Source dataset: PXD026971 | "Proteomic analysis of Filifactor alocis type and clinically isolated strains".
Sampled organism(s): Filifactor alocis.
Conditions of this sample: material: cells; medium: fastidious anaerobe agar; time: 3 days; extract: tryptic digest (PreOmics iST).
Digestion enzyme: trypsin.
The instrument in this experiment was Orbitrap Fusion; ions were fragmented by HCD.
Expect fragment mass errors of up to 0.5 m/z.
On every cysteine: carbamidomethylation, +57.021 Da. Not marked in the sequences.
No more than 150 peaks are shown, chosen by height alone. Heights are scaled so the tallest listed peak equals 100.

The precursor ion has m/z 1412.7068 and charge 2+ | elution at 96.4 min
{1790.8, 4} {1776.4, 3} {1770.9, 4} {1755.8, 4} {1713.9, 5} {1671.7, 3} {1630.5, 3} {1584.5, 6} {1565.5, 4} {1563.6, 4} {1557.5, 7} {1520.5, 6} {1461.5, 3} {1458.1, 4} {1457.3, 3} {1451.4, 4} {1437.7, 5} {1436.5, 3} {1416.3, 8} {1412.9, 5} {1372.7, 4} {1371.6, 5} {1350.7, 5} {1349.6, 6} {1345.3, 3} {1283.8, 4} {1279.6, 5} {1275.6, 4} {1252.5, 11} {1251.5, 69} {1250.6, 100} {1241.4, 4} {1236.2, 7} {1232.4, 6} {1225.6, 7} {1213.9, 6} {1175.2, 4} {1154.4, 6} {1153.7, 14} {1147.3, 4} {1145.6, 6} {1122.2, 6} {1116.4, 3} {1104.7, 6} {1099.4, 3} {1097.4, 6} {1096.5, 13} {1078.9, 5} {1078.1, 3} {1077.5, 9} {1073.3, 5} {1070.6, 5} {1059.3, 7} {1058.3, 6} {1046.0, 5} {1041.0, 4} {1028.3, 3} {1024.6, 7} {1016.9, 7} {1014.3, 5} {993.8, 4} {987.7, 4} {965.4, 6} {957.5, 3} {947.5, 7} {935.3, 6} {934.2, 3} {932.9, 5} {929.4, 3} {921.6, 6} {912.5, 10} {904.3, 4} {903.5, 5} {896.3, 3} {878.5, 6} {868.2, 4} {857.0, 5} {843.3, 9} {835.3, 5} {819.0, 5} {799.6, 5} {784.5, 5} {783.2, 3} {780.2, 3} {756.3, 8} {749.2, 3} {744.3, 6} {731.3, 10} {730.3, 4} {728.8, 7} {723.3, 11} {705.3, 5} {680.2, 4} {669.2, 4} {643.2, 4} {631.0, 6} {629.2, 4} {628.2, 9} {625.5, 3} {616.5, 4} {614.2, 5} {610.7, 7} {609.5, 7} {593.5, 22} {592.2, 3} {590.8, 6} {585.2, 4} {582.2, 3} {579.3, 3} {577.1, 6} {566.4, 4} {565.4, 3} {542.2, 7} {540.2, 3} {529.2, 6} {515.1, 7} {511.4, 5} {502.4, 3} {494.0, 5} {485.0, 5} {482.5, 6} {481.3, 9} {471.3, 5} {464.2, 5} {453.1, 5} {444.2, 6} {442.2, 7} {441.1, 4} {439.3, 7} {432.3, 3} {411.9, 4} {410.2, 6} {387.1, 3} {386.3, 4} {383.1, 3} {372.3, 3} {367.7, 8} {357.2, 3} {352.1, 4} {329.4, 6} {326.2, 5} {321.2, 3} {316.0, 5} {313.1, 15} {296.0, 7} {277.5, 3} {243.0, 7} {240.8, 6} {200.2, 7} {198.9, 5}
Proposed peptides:
1. QAIESVINGSIEM[+15.9949]SVPGGPVLSGFYEK (98%)
PTMs: oxidation on M13 | Calculated mass: 2823.4001 Da | Matched intensity: 32% | Protein: TRAP transporter solute receptor, DctP family (HMPREF0389_00949, D6GQH4) | Position in protein: 83-109 | Organism: Filifactor alocis | Precursor neutral mass: 2823.399 Da | Stretches of unproven order: Q1-I3, I7-G9, S10-S14, G18-V20, G23-F24, Y25-K27
What each peak is:
439.3 y3 +YEK
643.2 y5 +GF
730.3 y6 +S
843.3 y7 +L
1096.5 y10 +GPV
1153.7 y11 +G
1250.6 y12 +P
1349.6 y13 +V
313.1 b3 +QAI
442.2 b4 +E
529.2 b5 +S
628.2 b6 +V
912.5 b9 +ING
1671.7 b16
723.3 b7-H2O
1371.6 b13-NH3
629.2 b6 iso1
1097.4 y10 iso1
1251.5 y12 iso1
1350.7 y13 iso1
1372.7 b13-NH3 iso1